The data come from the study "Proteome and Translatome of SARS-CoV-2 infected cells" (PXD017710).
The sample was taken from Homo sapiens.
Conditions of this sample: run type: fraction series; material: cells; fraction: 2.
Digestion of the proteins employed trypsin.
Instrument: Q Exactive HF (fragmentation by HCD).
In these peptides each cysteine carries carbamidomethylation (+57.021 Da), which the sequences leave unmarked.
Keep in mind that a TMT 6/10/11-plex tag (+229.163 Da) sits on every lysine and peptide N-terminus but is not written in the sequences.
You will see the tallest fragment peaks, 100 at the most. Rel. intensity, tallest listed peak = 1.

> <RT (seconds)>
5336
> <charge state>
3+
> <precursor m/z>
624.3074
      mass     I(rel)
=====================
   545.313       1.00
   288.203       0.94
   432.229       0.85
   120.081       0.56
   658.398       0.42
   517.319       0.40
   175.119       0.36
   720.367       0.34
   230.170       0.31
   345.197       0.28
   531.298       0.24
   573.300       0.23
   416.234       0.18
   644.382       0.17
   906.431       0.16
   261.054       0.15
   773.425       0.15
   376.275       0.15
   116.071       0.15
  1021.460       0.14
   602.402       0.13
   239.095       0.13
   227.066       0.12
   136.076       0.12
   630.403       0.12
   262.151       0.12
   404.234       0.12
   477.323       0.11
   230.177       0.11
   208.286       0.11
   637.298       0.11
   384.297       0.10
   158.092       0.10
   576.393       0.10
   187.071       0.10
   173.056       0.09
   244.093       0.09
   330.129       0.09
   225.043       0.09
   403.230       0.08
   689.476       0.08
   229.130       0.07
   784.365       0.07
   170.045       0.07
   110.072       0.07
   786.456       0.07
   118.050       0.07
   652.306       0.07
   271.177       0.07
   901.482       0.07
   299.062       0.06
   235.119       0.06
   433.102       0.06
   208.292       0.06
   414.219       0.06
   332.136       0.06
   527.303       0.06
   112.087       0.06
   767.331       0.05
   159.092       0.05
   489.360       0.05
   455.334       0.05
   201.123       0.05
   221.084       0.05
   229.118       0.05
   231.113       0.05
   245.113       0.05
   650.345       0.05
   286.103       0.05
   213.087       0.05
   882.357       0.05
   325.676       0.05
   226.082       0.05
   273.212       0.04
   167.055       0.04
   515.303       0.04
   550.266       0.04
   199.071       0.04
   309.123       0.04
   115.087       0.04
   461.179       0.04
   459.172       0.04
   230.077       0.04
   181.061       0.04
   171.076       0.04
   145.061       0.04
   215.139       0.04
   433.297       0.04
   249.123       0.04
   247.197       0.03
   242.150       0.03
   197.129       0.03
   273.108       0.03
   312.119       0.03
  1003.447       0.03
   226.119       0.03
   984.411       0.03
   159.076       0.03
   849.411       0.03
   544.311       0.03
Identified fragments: b3+ 545.313; y2+ 288.203; b2+ 432.229; imm. F 120.081; b4+ 658.398; a3+ 517.319; y1+ 175.119; y6-CH4SO+ 720.367; whole tag 230.170; b1+ 345.197; y5-CH4SO+ 573.300; y8-CH4SO+ 906.431; y9-CH4SO+ 1021.460; a4+ 630.403; a2+ 404.234; y5+ 637.298; y1-NH3+ 158.092; int(GE) 187.071; int(DG) 173.056; int(QD) 244.093; y3+ 403.230; y6+ 784.365; b5+ 786.456; y2-NH3+ 271.177; b6+ 901.482; b2-H2O+ 414.219; b3-H2O+ 527.303; imm. R-NH3 112.087; int(SL) 201.123; int(DL) 229.118; y4+ 550.266; int(DG-CO) 145.061; int(LQ) 242.150; int(GE-CO) 159.076; y7-CH4SO+ 849.411
Possible peptides:
  DSLLQDGEFSM[Oxidation]DLR - secure, 99%
Elemental formula: C76[13C]4H128N19[15N]O29S; Precursor error: +1.2 ppm; Share of listed intensity explained: 61%; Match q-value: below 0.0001; Source protein: Profilin-1 (PFN1, P07737); Species: Homo sapiens; Observed mass: 1869.900 Da; Order taken from the database: G7-E8